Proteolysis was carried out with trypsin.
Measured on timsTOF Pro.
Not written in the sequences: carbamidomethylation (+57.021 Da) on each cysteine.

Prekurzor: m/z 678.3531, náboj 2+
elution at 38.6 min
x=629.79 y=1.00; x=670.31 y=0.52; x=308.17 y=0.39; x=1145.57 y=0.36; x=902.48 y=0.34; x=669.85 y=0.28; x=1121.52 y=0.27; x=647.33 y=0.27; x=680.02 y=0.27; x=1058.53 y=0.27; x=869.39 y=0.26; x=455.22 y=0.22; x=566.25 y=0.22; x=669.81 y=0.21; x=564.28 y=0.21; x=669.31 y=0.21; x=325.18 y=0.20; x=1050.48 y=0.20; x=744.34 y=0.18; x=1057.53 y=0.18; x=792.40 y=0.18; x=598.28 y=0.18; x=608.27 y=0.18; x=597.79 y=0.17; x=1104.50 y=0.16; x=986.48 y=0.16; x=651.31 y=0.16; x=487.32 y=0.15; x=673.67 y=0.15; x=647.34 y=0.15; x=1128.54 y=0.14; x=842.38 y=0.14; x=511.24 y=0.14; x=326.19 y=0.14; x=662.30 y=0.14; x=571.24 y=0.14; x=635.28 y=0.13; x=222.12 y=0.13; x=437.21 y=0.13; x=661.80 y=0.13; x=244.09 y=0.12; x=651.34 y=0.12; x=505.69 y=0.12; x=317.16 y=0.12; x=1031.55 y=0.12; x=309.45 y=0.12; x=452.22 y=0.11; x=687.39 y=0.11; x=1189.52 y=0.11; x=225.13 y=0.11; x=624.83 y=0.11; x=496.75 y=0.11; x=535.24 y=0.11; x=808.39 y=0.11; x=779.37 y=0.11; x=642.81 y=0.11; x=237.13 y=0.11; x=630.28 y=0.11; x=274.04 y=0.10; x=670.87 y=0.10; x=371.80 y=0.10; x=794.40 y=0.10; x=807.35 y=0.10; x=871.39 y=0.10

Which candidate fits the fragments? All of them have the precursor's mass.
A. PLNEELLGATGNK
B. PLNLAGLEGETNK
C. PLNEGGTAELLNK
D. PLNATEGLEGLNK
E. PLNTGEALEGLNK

Answer: C

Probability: 0.99
Fragment annotation:
| m/z | ion |
|---|---|
| 487.32 | y4 |
| 687.39 | y6 |
| 902.48 | y9 |
| 1145.57 | y11 |
| 325.18 | b3 |
| 511.24 | b5 |
| 669.31 | b7 |
| 869.39 | b9 |
| 1128.54 | y11-NH3 |
| 564.28 | y11-H2O^2 |
| 651.31 | b7-H2O |
| 244.09 | int EGG |